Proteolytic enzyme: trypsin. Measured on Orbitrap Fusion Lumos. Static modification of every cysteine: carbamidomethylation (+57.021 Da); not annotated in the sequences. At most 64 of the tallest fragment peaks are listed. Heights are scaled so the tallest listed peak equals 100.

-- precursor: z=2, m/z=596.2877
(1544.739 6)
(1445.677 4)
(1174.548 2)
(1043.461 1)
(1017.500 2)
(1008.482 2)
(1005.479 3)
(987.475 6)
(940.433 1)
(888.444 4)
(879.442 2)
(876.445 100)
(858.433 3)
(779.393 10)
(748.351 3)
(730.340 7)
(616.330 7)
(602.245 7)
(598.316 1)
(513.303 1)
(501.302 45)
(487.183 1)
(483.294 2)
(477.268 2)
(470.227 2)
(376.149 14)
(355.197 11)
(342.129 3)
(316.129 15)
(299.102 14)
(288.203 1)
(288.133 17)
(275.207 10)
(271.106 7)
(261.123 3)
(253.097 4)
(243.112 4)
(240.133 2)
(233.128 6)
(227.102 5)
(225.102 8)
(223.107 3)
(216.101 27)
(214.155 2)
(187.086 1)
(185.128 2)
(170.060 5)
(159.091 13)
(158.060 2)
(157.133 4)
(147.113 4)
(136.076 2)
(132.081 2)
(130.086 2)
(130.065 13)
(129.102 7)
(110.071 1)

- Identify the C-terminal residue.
  Lysine (K)

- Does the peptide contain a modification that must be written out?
  Negative.

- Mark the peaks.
  129.102: y1-18
130.086: y1-17
136.076: immonium Y
147.113: y1
159.091: immonium W
227.102: int(EP)
233.128: int(PY-28)
261.123: int(PY)
275.207: y2
288.133: a2
316.129: b2
342.129: int(DPE)
355.197: int(PEK)
376.149: int(PYD)
470.227: int(DPEK)
483.294: y4-18
501.302: y4
598.316: y5-18
602.245: int(PYDPE)
616.330: y5
730.340: int(PYDPEK)
779.393: y6
858.433: y7-18
876.445: y7
987.475: y8-18
1005.479: y8

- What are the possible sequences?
  WEPYDPEKK
Chance of being right: 99%

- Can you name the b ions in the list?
  b2.

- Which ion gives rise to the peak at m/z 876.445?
  Assignment for m/z 876.445: y7, i.e. the last 7 residues (PYDPEKK), charge 1+.